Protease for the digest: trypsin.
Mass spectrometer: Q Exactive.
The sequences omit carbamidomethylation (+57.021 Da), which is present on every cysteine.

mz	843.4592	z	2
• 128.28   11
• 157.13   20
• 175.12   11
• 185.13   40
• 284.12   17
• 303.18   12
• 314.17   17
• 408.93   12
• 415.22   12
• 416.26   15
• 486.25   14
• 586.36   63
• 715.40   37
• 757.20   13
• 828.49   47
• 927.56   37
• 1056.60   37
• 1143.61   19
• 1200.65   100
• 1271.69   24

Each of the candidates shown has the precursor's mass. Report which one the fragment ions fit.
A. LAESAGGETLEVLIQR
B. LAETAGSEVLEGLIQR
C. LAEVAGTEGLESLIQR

B

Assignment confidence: firm
What each peak is:
ion	m/z
a2	157.13
y1	175.12
b2	185.13
y2	303.18
b3	314.17
b4	415.22
y3	416.26
b5	486.25
y5	586.36
y6	715.40
y7	828.49
y8	927.56
y9	1056.60
y11	1200.65
y12	1271.69